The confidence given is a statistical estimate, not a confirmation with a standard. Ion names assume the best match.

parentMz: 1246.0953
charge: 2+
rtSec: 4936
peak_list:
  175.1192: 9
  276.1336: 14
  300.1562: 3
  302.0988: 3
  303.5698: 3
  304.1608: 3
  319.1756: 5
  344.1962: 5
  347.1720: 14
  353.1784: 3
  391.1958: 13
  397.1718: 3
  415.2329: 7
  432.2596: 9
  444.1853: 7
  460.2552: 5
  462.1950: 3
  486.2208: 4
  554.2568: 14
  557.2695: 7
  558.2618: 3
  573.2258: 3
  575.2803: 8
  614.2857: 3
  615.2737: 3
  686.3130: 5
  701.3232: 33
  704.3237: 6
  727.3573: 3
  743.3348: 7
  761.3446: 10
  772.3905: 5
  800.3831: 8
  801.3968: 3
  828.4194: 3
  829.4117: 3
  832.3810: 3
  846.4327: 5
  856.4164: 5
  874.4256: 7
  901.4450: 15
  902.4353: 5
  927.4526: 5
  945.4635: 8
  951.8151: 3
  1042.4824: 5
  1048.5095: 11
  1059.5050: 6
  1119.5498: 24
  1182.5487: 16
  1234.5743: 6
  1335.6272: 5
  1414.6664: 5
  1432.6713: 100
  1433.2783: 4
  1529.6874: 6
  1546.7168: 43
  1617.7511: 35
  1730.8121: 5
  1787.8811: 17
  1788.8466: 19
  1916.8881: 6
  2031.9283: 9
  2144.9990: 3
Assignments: y1 +R = 175.1192 | y2 +E = 304.1608 | y3 +S = 391.1958 | y4 +Y = 554.2568 | y5 +F = 701.3232 | y6 +V = 800.3831 | y7 +T = 901.4450 | y8 +F = 1048.5095 | y9 +A = 1119.5498 | y10 +D = 1234.5743 | y11 +T = 1335.6272 | y12 +P = 1432.6713 | y13 +N = 1546.7168 | y14 +A = 1617.7511 | y15 +L = 1730.8121 | y16 +G = 1787.8811 | y17 +E = 1916.8881 | y18 +D = 2031.9283 | y19 +L = 2144.9990 | b3 +AGF = 276.1336 | b4 +A = 347.1720 | b5 +L = 460.2552 | b6 +D = 575.2803 | b7 +E = 704.3237 | b8 +G = 761.3446 | b9 +L = 874.4256 | b10 +A = 945.4635 | b11 +N = 1059.5050 | y12-H2O = 1414.6664 | y13-NH3 = 1529.6874 | b6-H2O = 557.2695 | b7-H2O = 686.3130 | b8-H2O = 743.3348 | b9-H2O = 856.4164 | b10-H2O = 927.4526 | b11-NH3 = 1042.4824 | a4 = 319.1756 | a5 = 432.2596 | a9 = 846.4327 | int. ALD = 300.1562 | int. DEG = 302.0988
Best candidate: AGFALDEGLANPTDAFTVFYSER 0.99
Modifications: none | Chemical formula: C113H163N27O37 | Monoisotopic mass: 2490.1703 Da | Backbone bonds with an ion: 20 of 22 | Organism: Bos taurus | Precursor neutral mass: 2490.176 Da | Residues whose order the peaks leave open: A1-F3

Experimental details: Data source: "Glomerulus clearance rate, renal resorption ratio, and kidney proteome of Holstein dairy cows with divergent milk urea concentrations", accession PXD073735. The sample originates from Bos taurus. Conditions of this sample: strain: German Holstein; material: kidney cortex and medulla; medium: total mixed ration, 15% crude protein. Digested with trypsin. Mass spectrometer: Q Exactive HF.